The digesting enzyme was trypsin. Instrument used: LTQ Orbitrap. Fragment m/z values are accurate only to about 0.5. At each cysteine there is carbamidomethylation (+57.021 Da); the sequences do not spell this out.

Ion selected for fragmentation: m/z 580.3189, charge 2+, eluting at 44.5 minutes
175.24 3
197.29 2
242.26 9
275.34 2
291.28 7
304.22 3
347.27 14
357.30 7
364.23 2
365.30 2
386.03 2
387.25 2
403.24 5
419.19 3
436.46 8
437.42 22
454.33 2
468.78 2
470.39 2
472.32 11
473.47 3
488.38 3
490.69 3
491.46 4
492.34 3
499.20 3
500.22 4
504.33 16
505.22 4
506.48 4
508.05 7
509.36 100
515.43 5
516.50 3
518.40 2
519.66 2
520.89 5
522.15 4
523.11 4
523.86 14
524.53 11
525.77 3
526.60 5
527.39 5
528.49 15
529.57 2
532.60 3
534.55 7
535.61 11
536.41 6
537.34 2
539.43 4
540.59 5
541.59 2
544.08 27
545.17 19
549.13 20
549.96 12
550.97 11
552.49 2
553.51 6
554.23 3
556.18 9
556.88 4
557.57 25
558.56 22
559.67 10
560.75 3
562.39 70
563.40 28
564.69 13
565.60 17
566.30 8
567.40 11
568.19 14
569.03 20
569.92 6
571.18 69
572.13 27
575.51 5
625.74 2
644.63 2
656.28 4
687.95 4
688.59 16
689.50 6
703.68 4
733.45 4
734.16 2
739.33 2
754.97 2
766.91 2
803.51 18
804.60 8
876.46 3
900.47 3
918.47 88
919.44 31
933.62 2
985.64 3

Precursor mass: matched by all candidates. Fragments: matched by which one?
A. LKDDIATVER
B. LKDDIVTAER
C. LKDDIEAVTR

A, LKDDIATVER. Matched b and y ion counts: 14 for A, 11 for B and 10 for C.

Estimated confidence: firm, 99%
Matched peaks: 175.24 y1, 242.26 b2, 304.22 y2, 357.30 b3, 403.24 y3, 454.33 b4-H2O, 472.32 b4, 473.47 b4 13C, 504.33 y4, 505.22 y4 13C, 523.86 y9^2+, 567.40 b5-H2O, 571.18 precursor-H2O^2+, 575.51 y5, 656.28 b6, 688.59 y6, 689.50 y6 13C, 803.51 y7, 804.60 y7 13C, 900.47 y8-H2O, 918.47 y8, 919.44 y8 13C, 985.64 b9